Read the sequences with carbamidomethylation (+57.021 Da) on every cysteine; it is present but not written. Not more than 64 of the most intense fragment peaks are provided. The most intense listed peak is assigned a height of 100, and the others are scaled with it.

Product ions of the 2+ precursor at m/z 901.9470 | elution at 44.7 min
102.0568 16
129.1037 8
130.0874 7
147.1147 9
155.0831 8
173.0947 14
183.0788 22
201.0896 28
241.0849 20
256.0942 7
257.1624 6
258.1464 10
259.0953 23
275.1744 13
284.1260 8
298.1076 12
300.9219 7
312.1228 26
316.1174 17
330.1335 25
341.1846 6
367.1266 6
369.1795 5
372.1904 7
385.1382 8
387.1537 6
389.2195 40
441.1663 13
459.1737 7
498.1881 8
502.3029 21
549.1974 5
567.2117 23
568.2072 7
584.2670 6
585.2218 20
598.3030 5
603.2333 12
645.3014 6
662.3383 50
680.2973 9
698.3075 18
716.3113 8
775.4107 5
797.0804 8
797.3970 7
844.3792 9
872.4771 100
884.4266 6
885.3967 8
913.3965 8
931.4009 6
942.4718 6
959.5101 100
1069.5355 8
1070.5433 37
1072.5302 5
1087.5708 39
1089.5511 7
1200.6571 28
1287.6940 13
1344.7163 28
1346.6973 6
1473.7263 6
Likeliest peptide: EAEEGSLQSPICLNQK
Certainty: confident, 99%
Other possibilities: none found
Modifications: only the fixed ones | Molecular formula: C74H123N21O29S | Calculated mass: 1801.8516 Da | Intensity explained: 80% | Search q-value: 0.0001 | From protein: carbonic anhydrase (RAK27_04490, A0AAW9JMT6) | Residues: 23-38 | Neutral mass: 1801.879 Da
Peak annotations: 102.0568 (a1) | 129.1037 (y1-H2O) | 130.0874 (y1-NH3) | 147.1147 (y1) | 173.0947 (a2) | 183.0788 (b2-H2O) | 201.0896 (b2) | 241.0849 (int. EE-H2O) | 257.1624 (y2-H2O) | 258.1464 (y2-NH3) | 259.0953 (int. EE) | 275.1744 (y2) | 298.1076 (int. EEG-H2O) | 312.1228 (b3-H2O) | 316.1174 (int. EEG) | 330.1335 (b3) | 372.1904 (y3-NH3) | 387.1537 (int. AEEG) | 389.2195 (y3) | 441.1663 (b4-H2O) | 459.1737 (b4) | 498.1881 (b5-H2O) | 502.3029 (y4) | 585.2218 (b6-H2O) | 603.2333 (b6) | 662.3383 (y5) | 698.3075 (b7-H2O) | 844.3792 (b8) | 872.4771 (y7) | 913.3965 (b9-H2O) | 959.5101 (y8) | 1070.5433 (y9-NH3) | 1087.5708 (y9) | 1200.6571 (y10) | 1287.6940 (y11) | 1344.7163 (y12)

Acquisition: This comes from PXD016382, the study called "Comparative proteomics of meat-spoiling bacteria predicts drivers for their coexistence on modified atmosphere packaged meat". The sample: material: bacterial cells; medium: meat simulation medium; time: exponential growth phase. The protease here was trypsin. Note that the data were acquired on Q Exactive HF-X with HCD fragmentation.